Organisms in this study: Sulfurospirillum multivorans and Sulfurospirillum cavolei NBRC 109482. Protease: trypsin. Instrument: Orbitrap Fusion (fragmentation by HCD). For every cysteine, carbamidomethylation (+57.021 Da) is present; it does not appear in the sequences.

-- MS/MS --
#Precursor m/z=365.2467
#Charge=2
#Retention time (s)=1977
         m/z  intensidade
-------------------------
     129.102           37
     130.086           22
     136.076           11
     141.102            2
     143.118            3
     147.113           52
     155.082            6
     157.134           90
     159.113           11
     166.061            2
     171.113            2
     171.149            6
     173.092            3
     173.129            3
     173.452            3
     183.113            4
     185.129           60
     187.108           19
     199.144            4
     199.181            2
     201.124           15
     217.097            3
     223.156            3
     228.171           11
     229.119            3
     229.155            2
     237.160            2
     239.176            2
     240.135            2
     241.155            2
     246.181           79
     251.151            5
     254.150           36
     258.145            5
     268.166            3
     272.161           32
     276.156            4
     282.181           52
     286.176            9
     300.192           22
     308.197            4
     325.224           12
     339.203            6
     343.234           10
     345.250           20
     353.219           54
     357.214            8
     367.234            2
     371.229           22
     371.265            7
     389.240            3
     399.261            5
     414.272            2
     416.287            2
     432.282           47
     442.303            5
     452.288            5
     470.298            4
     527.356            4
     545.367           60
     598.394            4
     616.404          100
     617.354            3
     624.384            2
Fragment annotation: y1 at 147.113 | y2 at 246.181 | y3 at 345.250 | y4 at 432.282 | y5 at 545.367 | y6 at 616.404 | b2 at 185.129 | y1-H2O at 129.102 | y1-NH3 at 130.086 | y2-H2O at 228.171 | y2-NH3 at 229.155 | y4-H2O at 414.272 | y5-H2O at 527.356 | y6-H2O at 598.394 | y6-NH3²⁺ at 300.192 | b4-H2O at 367.234 | a2 at 157.134 | internal SV-CO at 159.113 | internal VV-CO at 171.149 | internal LS-CO at 173.129 | internal LS-H2O at 183.113 | internal SV at 187.108 | internal VV at 199.144 | internal LS at 201.124 | internal ALS-H2O at 254.150 | internal SVV-H2O at 268.166 | internal ALS at 272.161 | internal SVV at 286.176 | internal ALSV at 371.229 | internal LSVV at 399.261
Proposed sequence: IALSVVK 0.99
PTMs: none | Formula: C34H64N8O9 | Theoretical neutral mass: 728.4796 Da | Matched intensity: 76% | Bond coverage: 6 of 6 | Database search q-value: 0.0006 | Order taken from the database: none